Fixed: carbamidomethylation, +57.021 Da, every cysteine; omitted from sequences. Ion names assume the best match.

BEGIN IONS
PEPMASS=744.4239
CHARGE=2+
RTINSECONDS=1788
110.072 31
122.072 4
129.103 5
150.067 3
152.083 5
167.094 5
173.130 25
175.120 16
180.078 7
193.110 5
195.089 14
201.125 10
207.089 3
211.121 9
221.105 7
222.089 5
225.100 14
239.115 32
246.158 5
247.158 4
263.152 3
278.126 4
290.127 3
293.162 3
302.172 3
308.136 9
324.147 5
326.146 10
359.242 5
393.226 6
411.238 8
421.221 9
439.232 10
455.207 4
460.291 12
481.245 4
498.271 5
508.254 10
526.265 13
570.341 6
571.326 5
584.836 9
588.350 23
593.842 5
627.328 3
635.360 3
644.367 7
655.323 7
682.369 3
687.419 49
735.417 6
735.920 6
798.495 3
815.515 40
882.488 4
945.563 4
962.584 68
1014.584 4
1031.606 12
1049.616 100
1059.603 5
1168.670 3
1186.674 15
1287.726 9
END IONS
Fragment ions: {"y9": 1049.616, "y8": 962.584, "y6": 687.419, "y7": 815.515, "internal TH": 239.115, "immonium H": 110.072, "a2": 173.130, "y5": 588.350, "y1": 175.120, "y10": 1186.674, "internal HS": 225.100, "b5": 526.265, "y9-H2O": 1031.606, "y4": 460.291, "internal THS": 326.146, "b4": 439.232, "b2": 201.125, "b5-H2O": 508.254, "y10-H2O++": 584.836, "b4-H2O": 421.221, "internal THS-H2O": 308.136, "internal TH-CO": 211.121, "y11": 1287.726, "a4": 411.238, "y11++": 644.367, "b6-H2O": 655.323, "internal TH-H2O": 221.105, "precursor-H2O++ iso1": 735.920, "precursor-H2O++": 735.417, "y5-H2O": 570.341, "y10++": 593.842, "y2": 246.158, "y5-NH3": 571.326, "a5": 498.271, "y3": 359.242, "b8-H2O": 882.488, "y8-NH3": 945.563, "internal HS-H2O": 207.089, "y10-H2O": 1168.670, "y11-H2O++": 635.360, "b3": 302.172, "y7-NH3": 798.495}
Proposed peptide: SITHSFKVQTLAR
Assignment confidence: firm, 99%
PTMs: none | Chemical formula: C66H110N20O19 | Monoisotopic mass: 1486.8256 Da | Bonds covered: 11 of 12 | From protein: Phytanoyl-CoA dioxygenase domain-containing protein 1 (PHYHD1, Q5SRE7) | Stretches of unproven order: S1-I2

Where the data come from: Sample organism: Homo sapiens. The proteins underwent trypsin digestion. Method used for fragmentation: HCD.